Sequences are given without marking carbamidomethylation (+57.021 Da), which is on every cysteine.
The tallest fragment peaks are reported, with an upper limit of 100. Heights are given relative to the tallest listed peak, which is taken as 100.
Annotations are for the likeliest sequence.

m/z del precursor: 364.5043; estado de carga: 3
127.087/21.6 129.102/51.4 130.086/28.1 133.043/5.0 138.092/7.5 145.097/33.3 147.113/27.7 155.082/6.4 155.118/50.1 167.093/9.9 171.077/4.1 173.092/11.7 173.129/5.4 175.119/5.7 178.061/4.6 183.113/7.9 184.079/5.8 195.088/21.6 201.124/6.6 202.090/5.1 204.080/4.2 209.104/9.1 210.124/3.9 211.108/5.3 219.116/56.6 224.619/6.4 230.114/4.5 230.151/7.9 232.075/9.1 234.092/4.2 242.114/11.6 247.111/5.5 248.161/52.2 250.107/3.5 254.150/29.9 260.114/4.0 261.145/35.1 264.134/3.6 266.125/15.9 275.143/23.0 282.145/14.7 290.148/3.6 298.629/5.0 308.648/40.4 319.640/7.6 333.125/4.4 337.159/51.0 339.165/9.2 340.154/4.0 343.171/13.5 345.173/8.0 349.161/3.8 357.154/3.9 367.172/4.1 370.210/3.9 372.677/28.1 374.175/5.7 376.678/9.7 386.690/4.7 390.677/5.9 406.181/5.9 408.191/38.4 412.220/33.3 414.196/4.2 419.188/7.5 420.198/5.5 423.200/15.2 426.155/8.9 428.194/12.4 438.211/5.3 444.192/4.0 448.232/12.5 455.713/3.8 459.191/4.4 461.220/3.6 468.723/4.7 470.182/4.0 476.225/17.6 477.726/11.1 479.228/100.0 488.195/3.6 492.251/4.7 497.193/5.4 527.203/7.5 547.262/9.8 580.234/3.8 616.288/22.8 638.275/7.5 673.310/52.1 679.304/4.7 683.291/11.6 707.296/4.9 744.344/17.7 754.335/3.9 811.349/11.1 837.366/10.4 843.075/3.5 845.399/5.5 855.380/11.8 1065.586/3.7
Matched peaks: y(1) +K (147.11), y(2) +T (248.16), y(3) +C (408.19), y(4) +A (479.23), y(5) +H (616.29), y(5)++ (308.65), y(6) +G (673.31), y(6)++ (337.16), y(7) +A (744.34), y(7)++ (372.68), y(8) +T (845.40), y(8)++ (423.20), b(2) +M(ox)V (247.11), y(1)-H2O (129.10), y(1)-NH3 (130.09), y(2)-H2O (230.15), y(4)-H2O (461.22), y(8)-H2O++ (414.20), b(2)-CH4SO (183.11), b(5)-CH4SO (412.22), a(2) (219.12), precursor-CH4SO+++ (343.17), int. TA-CO (145.10), int. TA-H2O (155.08), int. GH-CO (167.09), int. TA (173.09), int. VT-CO (173.13), int. GH (195.09), int. VT (201.12), int. AC-CO (204.08), int. HA (209.10), int. TAG (230.11), int. AC (232.08), int. AGH (266.13), int. ACT (333.13), int. TAGH (367.17), int. GHAC (426.16), int. HACT (470.18), imm. C(cam) (133.04)
What it could be:
- M(ox)VTAGHACTK (prob. 99%)
Elemental formula: C43H74N14O15S2
Calculated mass: 1090.4900 Da
Precursor error: +1.0 ppm
Bonds covered: 8 of 9
Protein match: Fructose-bisphosphate aldolase B (ALDOB, P05062)
Residues: 233-242
Observed mass: 1090.491 Da

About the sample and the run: The sample is from Homo sapiens. The sample: clinical group: histologically normal; time: fetal; material: liver; extract: basic reversed-phase peptide fractionation; method: basic reversed-phase fractionation, LTQ Orbitrap Elite; fraction: 24. How were the ions fragmented? By HCD.